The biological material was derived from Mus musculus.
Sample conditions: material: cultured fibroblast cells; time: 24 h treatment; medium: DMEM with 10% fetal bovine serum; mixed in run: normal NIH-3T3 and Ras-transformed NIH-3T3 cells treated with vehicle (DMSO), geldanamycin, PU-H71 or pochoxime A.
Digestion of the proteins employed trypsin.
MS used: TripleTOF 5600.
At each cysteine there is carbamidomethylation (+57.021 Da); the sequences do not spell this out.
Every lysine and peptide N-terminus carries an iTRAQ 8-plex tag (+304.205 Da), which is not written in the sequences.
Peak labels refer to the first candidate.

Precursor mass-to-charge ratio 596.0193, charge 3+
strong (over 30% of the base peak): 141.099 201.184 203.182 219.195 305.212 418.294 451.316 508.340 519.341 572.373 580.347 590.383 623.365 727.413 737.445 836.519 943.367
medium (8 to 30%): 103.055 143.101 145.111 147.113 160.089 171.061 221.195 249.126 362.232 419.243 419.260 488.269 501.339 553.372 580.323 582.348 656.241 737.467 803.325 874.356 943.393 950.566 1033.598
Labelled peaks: 451.316 = y1, 508.340 = y2, 418.294 = b1, 519.341 = b2, 590.383 = b3, 737.445 = b4, 836.519 = b5, 950.566 = b6, 501.339 = b2-H2O, 572.373 = b3-H2O, 1033.598 = b7-H2O, 305.212 = whole tag
Leading candidate: LTAFVNTLNGK (high)
Calculated monoisotopic mass: 1785.0610 Da | Share of listed intensity explained: 39% | Bond coverage: 8 of 10 | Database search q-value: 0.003 | Source protein: 26S proteasome non-ATPase regulatory subunit 4 (Psmd4, O35226) | Residues: 153-163 | Protein's organism: Mus musculus | Order not shown by the fragments: T7-N9